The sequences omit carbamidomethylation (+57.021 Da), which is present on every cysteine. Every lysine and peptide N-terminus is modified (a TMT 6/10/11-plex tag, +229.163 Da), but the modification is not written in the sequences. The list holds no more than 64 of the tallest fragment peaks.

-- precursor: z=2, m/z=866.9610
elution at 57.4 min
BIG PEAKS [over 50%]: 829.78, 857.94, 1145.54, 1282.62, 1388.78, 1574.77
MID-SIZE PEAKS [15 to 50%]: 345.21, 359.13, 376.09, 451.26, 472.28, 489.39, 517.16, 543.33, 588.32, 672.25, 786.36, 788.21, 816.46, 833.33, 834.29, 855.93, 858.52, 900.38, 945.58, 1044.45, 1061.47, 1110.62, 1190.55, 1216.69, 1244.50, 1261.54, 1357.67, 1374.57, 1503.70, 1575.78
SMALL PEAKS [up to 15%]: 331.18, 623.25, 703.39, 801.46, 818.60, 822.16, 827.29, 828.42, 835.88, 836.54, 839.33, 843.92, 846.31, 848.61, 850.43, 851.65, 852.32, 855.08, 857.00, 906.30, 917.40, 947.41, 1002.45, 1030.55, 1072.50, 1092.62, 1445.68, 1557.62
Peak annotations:
mz,ion
331.18,a1
359.13,b1
451.26,y3
472.28,b2
543.33,b3
623.25,y5
672.25,b4
786.36,b5
833.33,y7
857.94,precursor-H2O^2+
900.38,b6
947.41,y8
1044.45,y9-NH3
1061.47,y9
1092.62,b8-H2O
1110.62,b8
1190.55,y10
1244.50,y11-NH3
1261.54,y11
1282.62,b10
1374.57,y12
1445.68,b11
Match: ELAENNPLGDYLR [0.99]
PTMs: only the fixed ones; Calculated mass: 1731.8995 Da; Precursor mass error: +4.6 ppm; Explained intensity: 40%; Source protein: Protein FdhE (fdhE, Q8X8B9); Precursor neutral mass: 1731.907 Da

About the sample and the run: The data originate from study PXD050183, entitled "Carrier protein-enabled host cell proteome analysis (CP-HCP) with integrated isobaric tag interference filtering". The sample is from Escherichia coli. The sample: strain: DH5-alpha; material: cell lysate digest; medium: LB broth. Proteolysis was carried out with trypsin. The instrument in this experiment was Orbitrap Fusion; ions were fragmented by CID. Fragment tolerance: 0.5 m/z.